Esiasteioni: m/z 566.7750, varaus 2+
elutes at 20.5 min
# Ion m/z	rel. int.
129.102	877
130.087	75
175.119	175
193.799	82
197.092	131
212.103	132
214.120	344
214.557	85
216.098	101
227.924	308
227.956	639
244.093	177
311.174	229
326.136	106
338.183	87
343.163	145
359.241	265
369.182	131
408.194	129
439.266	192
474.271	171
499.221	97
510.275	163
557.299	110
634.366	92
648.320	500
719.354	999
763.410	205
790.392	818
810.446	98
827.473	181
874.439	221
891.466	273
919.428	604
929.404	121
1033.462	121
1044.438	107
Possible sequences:
#1 VNEAAC(+71.04)DIAR - probable, 90%
Mods: propionamide on C6
Monoisotopic mass: 1131.5343 Da
Error: +1.0 ppm
Bond coverage: 8 of 9
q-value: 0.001
Observed mass: 1131.535 Da
Annotated peaks:
| m/z | ion |
|---|---|
| 175.119 | y1 +R |
| 359.241 | y3 +IA |
| 474.271 | y4 +D |
| 648.320 | y5 +C(+71.04) |
| 719.354 | y6 +A |
| 790.392 | y7 +A |
| 919.428 | y8 +E |
| 1033.462 | y9 +N |
| 214.120 | b2 +VN |
| 343.163 | b3 +E |
| 197.092 | b2-NH3 |
| 326.136 | b3-NH3 |
| 216.098 | internal-NE-CO |
| 244.093 | internal-NE |

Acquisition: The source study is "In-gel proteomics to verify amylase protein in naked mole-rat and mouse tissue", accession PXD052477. Organisms in this study: Mus musculus and Heterocephalus glaber. Sample conditions: extract: in-gel tryptic digest. The digest was prepared with trypsin. Spectra were acquired by HCD fragmentation; the instrument was Orbitrap Exploris 480.